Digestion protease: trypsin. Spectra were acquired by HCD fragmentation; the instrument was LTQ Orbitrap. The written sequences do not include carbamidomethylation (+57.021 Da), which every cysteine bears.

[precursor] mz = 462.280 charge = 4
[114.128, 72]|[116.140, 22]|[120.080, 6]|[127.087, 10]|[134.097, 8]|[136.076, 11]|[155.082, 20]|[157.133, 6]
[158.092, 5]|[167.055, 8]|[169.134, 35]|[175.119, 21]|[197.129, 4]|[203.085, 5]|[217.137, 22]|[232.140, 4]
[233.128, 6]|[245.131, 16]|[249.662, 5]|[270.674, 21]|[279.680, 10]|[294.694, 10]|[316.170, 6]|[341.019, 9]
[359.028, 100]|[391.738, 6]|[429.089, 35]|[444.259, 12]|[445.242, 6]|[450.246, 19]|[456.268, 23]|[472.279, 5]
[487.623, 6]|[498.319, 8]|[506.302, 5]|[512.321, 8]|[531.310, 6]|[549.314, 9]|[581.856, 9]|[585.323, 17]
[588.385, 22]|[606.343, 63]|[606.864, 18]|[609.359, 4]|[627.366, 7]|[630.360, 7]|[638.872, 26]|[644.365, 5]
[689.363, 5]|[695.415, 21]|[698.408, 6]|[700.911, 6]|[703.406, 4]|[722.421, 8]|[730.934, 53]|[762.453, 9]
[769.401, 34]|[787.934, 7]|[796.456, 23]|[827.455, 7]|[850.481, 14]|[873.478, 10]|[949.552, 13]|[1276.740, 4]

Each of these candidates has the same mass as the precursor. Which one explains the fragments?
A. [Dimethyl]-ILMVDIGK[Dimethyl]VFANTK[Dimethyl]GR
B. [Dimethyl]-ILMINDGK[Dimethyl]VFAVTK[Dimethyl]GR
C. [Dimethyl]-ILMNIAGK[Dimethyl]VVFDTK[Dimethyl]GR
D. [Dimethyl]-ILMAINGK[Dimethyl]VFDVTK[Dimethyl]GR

[Dimethyl]-ILMAINGK[Dimethyl]VFDVTK[Dimethyl]GR, option D. Matches (b and y ions) = 6 for A, 8 for B, 9 for C and 15 for D.

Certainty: 0.90
Peaks accounted for: a1 at 114.128, Imm-F at 120.080, y1-NH3 at 158.092, y1 at 175.119, y2 at 232.140, y5²⁺ at 294.694, int LMA at 316.170, int DVTK[Dimethyl] at 472.279, y13³⁺ at 487.623, y14³⁺ at 531.310, y10²⁺ at 581.856, y5 at 588.385, y11-NH3²⁺ at 630.360, y11²⁺ at 638.872, y12²⁺ at 695.415, y6 at 703.406, y13-NH3²⁺ at 722.421, y13²⁺ at 730.934, y14-NH3²⁺ at 787.934, y14²⁺ at 796.456, y7 at 850.481, y8 at 949.552, y11 at 1276.740